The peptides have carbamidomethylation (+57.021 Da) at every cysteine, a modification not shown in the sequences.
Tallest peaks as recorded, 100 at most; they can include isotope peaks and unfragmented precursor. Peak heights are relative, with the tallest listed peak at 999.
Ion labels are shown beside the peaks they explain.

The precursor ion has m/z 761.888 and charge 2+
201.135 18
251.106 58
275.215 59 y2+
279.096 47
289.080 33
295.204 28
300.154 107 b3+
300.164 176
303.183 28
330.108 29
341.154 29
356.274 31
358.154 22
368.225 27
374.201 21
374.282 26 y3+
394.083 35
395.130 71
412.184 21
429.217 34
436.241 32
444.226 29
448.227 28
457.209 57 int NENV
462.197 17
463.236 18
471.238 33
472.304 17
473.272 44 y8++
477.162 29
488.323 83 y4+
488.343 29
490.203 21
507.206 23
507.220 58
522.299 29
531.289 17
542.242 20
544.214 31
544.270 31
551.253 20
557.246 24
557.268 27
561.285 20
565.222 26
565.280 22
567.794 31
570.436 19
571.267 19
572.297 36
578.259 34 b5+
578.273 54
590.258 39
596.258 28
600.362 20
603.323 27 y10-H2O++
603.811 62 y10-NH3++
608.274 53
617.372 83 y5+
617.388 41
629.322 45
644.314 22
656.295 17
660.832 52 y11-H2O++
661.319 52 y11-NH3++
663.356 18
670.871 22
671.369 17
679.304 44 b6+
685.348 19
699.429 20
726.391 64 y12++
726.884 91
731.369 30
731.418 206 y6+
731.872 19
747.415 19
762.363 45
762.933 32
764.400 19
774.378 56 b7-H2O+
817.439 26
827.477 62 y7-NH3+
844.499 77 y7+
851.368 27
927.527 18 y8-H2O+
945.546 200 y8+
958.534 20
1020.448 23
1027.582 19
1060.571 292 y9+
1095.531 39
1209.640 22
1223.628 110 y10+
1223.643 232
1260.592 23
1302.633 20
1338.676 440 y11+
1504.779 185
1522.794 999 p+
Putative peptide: ALDYDTLNENVKK, 99%
Mods: none | Elemental formula: C66H107N17O24 | Theoretical neutral mass: 1521.7675 Da | Share of listed intensity explained: 54% | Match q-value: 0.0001 | Source protein: Glutamate--glyoxylate aminotransferase 1 (GGAT1, Q9LR30) | Neutral mass: 1521.761 Da | Order not fixed by the main ion series: none

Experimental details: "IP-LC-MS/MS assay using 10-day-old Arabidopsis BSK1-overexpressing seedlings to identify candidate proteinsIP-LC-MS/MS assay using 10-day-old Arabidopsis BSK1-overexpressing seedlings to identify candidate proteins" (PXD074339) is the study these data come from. The sample was obtained from Arabidopsis thaliana. Sample details: material: seedlings; time: 10 days; extract: anti-GFP immunoprecipitation. Cleaved with trypsin. Tandem mass spectra were obtained on timsTOF Pro by means of CID fragmentation.